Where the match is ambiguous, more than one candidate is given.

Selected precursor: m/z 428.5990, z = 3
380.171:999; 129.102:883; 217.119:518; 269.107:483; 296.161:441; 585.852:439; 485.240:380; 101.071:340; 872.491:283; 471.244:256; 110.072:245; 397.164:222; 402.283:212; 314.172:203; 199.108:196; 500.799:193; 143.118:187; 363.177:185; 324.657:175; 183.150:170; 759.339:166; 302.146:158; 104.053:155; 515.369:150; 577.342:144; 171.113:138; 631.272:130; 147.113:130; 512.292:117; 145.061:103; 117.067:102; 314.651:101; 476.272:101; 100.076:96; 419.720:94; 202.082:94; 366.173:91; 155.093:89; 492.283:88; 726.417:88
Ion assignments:
101.071	imm. Q
129.102	y(1)-H2O
143.118	a(2)
147.113	y(1)
171.113	b(2)
402.283	y(3)
492.283	y(8)-NH3^2
500.799	y(8)^2
515.369	y(4)
577.342	y(10)-NH3^2
585.852	y(10)^2
872.491	y(7)
Possible sequences:
1. LGLKDNQIVRK (0.99)
PTMs: none
Precursor mass error: +2.4 ppm
Share of listed intensity explained: 34%
Bond coverage: 7 of 10
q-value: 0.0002
Protein's organism: Anaerostipes caccae
Neutral mass: 1282.775 Da

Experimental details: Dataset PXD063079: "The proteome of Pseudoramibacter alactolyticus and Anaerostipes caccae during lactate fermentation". Species in the dataset: Anaerostipes caccae and Pseudoramibacter alactolyticus. Sample details: material: cells; time: mid-exponential phase. Digest: trypsin. The peptide ions were fragmented by HCD; the mass spectrometer was Q Exactive.